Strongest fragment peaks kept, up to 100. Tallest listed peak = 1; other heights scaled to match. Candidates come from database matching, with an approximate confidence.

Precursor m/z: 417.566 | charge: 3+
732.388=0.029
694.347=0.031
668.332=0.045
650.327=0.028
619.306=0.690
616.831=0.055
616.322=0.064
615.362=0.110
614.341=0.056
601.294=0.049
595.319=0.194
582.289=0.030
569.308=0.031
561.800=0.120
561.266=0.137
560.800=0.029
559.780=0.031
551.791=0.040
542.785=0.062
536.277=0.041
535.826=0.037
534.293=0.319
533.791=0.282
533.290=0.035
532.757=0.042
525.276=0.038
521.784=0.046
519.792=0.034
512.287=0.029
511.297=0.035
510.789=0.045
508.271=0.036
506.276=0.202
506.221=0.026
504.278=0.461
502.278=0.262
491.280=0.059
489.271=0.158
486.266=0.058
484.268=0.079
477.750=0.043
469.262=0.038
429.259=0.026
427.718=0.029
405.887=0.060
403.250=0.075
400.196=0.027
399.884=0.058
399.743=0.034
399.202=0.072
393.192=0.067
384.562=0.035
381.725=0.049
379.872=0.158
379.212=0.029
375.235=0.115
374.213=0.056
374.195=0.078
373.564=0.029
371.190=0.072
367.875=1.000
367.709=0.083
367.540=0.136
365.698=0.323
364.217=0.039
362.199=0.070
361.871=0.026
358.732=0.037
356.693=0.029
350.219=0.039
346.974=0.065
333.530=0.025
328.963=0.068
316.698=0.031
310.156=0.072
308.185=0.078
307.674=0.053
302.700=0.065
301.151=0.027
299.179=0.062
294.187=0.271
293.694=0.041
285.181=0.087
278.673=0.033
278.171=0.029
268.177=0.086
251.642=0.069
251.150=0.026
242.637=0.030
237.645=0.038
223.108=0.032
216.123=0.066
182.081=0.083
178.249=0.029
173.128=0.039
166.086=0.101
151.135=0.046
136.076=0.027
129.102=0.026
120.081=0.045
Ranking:
1) KRFSLDERSL (0.99)
Modifications: none
Molecular formula: C54H91N17O17
Monoisotopic mass: 1249.6779 Da
Protein match: Lysine-specific demethylase 3B (KDM3B, Q7LBC6)
Residues: 795-804
Organism: Homo sapiens
Fragment ions:
  120.081 immonium F
  251.150 b4-H2O++
  251.642 b4-NH3++
  268.177 b2-NH3
  301.151 y5-H2O++
  308.185 b5-NH3++
  310.156 y5++
  316.698 b5++
  365.698 b6-NH3++
  374.213 b6++
  375.235 y3
  486.266 y4-H2O
  502.278 b4-NH3
  504.278 y4
  508.271 b8-NH3++
  551.791 b9-NH3++
  561.800 y9++
  601.294 y5-H2O
  615.362 b5-NH3
  619.306 y5
  732.388 y6

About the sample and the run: Taxonomy: Homo sapiens. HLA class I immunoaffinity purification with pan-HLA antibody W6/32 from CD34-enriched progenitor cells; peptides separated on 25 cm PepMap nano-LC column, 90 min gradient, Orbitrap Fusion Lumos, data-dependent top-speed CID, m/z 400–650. Conditions of this sample: material: CD34-enriched hematopoietic progenitor cells from mobilized blood; clinical group: benign (no hematological malignancy); extract: HLA class I peptides (W6/32 immunoaffinity); method: nano-LC-MS/MS, Orbitrap Fusion Lumos, CID, positive. Data were acquired on peptides that had not been treated with a protease. The fragments were produced by CID.